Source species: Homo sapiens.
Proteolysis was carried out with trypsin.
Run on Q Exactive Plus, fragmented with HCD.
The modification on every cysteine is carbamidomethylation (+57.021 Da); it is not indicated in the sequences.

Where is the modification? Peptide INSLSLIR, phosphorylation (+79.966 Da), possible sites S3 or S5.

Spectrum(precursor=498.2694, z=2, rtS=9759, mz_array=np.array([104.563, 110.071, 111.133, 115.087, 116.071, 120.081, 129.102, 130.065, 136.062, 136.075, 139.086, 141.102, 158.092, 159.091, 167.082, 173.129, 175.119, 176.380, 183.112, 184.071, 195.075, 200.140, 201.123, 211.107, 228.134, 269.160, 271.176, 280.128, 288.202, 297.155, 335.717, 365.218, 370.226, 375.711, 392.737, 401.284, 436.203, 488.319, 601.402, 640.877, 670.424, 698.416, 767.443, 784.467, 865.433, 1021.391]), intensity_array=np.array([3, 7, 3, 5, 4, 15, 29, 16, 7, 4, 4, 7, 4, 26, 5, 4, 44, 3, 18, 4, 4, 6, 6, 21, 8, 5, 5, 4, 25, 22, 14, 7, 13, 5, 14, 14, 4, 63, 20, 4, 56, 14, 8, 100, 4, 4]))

Modification site S3, peptide INS[Phospho]LSLIR. The assignment to S3 agrees with y4+ at 488.319 and y5+ at 601.402, while the assignment to S5 does not.

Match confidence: near certain, 99%
Fragment matches:
mz,ion
158.092,y1-NH3+
173.129,int LS-CO
175.119,y1+
183.112,int LS-H2O
200.140,a2+
201.123,int LS
211.107,b2-NH3+
228.134,b2+
271.176,y2-NH3+
288.202,y2+
297.155,b3-H3PO4+
335.717,y6-H3PO4++
392.737,y7-H3PO4++
401.284,y3+
488.319,y4+
601.402,y5+
670.424,y6-H3PO4+
784.467,y7-H3PO4+